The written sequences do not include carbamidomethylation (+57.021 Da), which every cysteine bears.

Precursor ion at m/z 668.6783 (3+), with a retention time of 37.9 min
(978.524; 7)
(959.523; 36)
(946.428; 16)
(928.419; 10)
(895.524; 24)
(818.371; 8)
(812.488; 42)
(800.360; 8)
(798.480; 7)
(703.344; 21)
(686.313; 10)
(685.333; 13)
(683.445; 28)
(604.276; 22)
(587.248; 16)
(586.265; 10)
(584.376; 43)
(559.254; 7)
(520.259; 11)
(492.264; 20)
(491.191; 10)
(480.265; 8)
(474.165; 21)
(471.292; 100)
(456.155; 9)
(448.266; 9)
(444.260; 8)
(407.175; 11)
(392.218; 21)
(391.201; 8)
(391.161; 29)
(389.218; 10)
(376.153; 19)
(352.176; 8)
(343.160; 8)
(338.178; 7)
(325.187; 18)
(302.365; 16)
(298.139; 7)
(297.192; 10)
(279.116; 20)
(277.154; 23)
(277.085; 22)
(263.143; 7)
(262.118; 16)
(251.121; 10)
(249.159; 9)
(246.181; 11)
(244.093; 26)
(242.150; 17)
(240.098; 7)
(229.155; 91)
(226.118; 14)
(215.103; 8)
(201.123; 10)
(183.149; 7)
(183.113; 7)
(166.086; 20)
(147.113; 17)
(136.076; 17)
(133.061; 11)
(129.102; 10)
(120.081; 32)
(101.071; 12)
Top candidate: QQSM(+15.99)LVDQVM(+15.99)EVLPGAVK (0.99)
Modifications: oxidation on M4 and oxidation on M10
Theoretical neutral mass: 2003.0067 Da
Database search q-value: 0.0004
From protein: Protein-export membrane protein SecF (secF, Q5ZU08)
Protein positions: 98-115
Taxon: Legionella pneumophila
Order not shown by the fragments: Q1-M4, P14-A16
Assigned peaks:
147.113 y(1)
246.181 y(2)
471.292 y(5)
584.376 y(6)
683.445 y(7)
812.488 y(8)
959.523 y(9)
480.265 y(9)^2+
491.191 b(4)
604.276 b(5)
703.344 b(6)
818.371 b(7)
946.428 b(8)
129.102 y(1)-18
229.155 y(2)-17
895.524 y(9)-64
448.266 y(9)-64^2+
240.098 b(2)-17
474.165 b(4)-17
586.265 b(5)-18
587.248 b(5)-17
685.333 b(6)-18
686.313 b(6)-17
800.360 b(7)-18
928.419 b(8)-18
101.071 a(1)
215.103 int. VD
226.118 int. PGA
244.093 int. DQ
277.085 int. M(+15.99)E
325.187 int. PGAV
343.160 int. VDQ
376.153 int. VM(+15.99)E

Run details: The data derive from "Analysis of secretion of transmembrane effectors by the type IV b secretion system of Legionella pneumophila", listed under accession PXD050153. The origin of the sample is Legionella pneumophila. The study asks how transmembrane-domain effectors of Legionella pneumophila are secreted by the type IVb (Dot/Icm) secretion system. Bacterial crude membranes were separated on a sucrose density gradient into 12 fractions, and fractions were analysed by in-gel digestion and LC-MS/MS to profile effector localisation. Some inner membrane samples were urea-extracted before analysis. The enzyme used for digestion was trypsin. Peptides were fragmented with HCD and the spectra were recorded on Q Exactive.